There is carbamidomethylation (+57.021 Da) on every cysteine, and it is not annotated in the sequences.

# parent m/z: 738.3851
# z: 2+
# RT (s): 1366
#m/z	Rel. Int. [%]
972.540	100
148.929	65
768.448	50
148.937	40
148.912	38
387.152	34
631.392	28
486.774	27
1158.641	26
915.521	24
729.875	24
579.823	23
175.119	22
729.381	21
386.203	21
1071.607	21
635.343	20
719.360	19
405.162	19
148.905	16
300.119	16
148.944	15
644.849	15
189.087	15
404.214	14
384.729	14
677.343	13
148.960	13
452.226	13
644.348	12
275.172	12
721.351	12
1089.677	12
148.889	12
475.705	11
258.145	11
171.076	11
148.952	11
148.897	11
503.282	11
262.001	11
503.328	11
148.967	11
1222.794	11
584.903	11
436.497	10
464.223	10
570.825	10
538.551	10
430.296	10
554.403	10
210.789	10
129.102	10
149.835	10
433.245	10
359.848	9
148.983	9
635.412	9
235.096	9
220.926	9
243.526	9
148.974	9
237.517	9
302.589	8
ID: STESVGFHQSLKR
Est. probability: 0.99
Could also be: nothing close
Modified residues: none; Chemical formula: C63H102N20O21; Error: +1.9 ppm; Matched intensity: 47%; Precursor neutral mass: 1474.756 Da
Explained peaks: 972.540: y8; 768.448: y6; 387.152: b4-18; 631.392: y5; 486.774: y8(2+); 1158.641: y10; 915.521: y7; 729.875: prec-17(2+); 579.823: y10(2+); 175.119: y1; 729.381: prec-18(2+); 1071.607: y9; 635.343: y11-18(2+); 405.162: b4; 300.119: b3-18; 644.849: y11(2+)+i; 189.087: b2; 384.729: y6(2+); 644.348: y11(2+); 171.076: b2-18; 503.328: y4

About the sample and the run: Biological source: Prevotella intermedia ATCC 25611 = DSM 20706. The sample: strain: ATCC 25611. The peptides result from digestion with trypsin. The measurements were made on Orbitrap Fusion Lumos.